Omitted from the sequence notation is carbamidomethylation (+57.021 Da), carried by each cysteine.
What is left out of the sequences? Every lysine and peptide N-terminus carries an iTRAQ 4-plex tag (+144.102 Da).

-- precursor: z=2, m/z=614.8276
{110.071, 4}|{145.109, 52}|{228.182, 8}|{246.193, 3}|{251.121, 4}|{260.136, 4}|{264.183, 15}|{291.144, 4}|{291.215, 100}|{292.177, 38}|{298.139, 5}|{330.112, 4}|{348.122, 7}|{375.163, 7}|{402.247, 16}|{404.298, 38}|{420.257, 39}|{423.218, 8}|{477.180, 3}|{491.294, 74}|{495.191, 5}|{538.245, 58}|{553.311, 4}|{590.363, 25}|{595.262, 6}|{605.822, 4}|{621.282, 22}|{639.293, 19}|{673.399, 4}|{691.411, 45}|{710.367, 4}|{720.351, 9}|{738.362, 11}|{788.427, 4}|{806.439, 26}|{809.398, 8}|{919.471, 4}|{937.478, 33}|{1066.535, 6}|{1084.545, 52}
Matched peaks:
291.215: y1
491.294: y3
538.245: b3
145.109: tag ion
691.411: y5
420.257: y2
292.177: b1
937.478: y7
806.439: y6
590.363: y4
621.282: b4-H2O
639.293: b4
402.247: y2-H2O
264.183: a1
738.362: b5
720.351: b5-H2O
809.398: b6
423.218: b2
348.122: internal MDT
605.822: prec-H2O++
788.427: y6-H2O
673.399: y5-H2O
919.471: y7-H2O
330.112: internal MDT-H2O
710.367: a5
Leading candidate: FMDTVAEK 99%
Source protein: Clusterin (Clu, Q06890); Taxon: Mus musculus; Neutral mass: 1227.641 Da; Order not shown by the fragments: none

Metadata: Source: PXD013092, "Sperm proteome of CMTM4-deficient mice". Material from Mus musculus was analysed. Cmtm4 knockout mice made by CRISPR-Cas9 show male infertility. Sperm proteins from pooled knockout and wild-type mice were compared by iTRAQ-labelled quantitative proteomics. Recorded for this sample: material: sperm; itraq mix: Cmtm4 knockout and wild type. The proteins were cleaved with trypsin. Instrument | Q Exactive.